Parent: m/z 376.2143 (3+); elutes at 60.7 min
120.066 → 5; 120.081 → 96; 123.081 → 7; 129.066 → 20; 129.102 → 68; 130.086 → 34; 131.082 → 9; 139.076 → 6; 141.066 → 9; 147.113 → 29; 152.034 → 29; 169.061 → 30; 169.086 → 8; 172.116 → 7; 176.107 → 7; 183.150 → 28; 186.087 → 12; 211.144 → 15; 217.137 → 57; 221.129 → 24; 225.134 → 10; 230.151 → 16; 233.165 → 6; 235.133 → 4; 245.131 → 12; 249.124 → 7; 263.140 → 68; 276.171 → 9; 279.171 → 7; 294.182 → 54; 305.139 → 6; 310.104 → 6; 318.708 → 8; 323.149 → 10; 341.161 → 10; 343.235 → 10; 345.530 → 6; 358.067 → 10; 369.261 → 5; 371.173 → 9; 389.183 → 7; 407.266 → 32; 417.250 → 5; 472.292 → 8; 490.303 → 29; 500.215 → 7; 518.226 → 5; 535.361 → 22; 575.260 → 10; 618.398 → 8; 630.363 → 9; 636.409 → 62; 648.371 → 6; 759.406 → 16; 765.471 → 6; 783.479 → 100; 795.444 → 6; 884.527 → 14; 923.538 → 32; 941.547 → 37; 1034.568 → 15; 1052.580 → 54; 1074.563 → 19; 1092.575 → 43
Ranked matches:
* GQGTFTKIFK: 99%
Elemental formula: C53H83N13O14 | Calculated monoisotopic mass: 1125.6182 Da | Precursor error: +2.5 ppm | Explained intensity: 60% | Cleavages seen: 8 of 9 | Observed mass: 1125.621 Da
What each peak is: 147.113 y1; 294.182 y2; 407.266 y3; 535.361 y4; 636.409 y5; 318.708 y5++; 783.479 y6; 884.527 y7; 941.547 y8; 186.087 b2; 129.102 y1-H2O; 130.086 y1-NH3; 276.171 y2-H2O; 618.398 y5-H2O; 765.471 y6-H2O; 923.538 y8-H2O; 1052.580 y9-NH3; 169.061 b2-NH3; 221.129 int TF-CO; 230.151 int TK; 249.124 int TF; 343.235 int TKI; 490.303 int FTKI; 120.081 imm. F

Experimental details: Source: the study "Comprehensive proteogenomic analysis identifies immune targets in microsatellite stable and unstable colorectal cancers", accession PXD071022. Source species: Homo sapiens. Sample conditions: material: primary tumor tissue (colon); clinical group: gastrointestinal stromal tumor; extract: HLA class I peptides (W6/32 immunoprecipitation). Enzyme: none (no digestion step). For these measurements the instrument was Orbitrap Ascend.